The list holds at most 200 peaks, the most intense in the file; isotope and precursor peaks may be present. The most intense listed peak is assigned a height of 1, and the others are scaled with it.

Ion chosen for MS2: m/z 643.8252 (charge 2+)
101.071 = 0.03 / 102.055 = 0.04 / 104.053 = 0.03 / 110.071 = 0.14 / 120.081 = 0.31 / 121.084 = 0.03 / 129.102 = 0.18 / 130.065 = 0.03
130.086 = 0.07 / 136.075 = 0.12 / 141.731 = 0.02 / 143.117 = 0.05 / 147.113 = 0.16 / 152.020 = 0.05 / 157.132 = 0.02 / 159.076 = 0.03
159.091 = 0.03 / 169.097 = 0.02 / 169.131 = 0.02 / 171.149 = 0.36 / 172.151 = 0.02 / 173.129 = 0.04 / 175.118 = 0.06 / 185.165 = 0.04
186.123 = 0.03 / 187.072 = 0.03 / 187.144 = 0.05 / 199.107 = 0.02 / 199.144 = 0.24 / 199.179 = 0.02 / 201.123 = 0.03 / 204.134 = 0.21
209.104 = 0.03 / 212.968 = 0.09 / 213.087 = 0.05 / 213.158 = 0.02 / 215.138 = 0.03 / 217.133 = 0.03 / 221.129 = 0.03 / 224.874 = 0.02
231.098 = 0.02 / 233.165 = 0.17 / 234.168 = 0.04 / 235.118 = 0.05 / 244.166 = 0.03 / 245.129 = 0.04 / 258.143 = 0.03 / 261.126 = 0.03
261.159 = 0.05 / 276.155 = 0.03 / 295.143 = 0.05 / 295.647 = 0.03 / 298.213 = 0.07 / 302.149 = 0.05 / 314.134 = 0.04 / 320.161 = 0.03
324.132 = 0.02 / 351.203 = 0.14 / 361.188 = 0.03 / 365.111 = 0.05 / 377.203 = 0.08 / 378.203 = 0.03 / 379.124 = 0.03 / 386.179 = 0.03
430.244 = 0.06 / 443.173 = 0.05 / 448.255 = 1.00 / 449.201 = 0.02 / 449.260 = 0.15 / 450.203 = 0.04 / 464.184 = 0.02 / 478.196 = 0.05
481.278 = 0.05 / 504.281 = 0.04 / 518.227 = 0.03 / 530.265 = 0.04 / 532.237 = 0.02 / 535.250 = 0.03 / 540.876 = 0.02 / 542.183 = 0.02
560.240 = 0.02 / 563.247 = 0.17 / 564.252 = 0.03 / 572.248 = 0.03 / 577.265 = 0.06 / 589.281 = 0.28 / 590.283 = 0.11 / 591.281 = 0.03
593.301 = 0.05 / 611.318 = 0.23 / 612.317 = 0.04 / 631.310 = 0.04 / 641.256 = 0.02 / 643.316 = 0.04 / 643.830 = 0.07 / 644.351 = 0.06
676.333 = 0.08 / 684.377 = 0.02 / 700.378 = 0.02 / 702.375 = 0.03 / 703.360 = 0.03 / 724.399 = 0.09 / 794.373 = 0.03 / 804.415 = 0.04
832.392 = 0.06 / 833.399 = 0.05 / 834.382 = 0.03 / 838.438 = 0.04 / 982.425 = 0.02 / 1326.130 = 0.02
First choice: VVVC(triox)NLYPFGK
ID confidence: 90%
Precursor mass error: -1.4 ppm
Share of listed intensity explained: 55%
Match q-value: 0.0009
Organism: Bos taurus
Ions assigned: 120.081 imm F, 121.084 imm F isotope, 129.102 y1-H2O, 130.086 y1-NH3, 136.075 imm Y, 147.113 y1, 171.149 a2, 172.151 a2 isotope, 186.123 y2-H2O, 199.144 b2, 204.134 y2, 217.133 int PF-CO, 245.129 int PF, 298.213 b3, 302.149 int PFG, 351.203 y3, 365.111 int VC(triox)N, 430.244 y4-H2O, 448.255 y4, 449.201 b4, 449.260 y4 isotope, 478.196 int VC(triox)NL, 535.250 a5, 563.247 b5, 564.252 b5 isotope, 611.318 y5, 612.317 y5 isotope, 676.333 b6, 724.399 y6, 838.438 y7

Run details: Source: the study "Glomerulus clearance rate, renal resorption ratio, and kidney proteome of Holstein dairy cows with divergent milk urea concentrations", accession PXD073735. Species of origin: Bos taurus. Conditions of this sample: strain: German Holstein; material: kidney cortex and medulla; medium: total mixed ration, 15% crude protein. Proteolytic enzyme: trypsin. Data were collected on Q Exactive HF.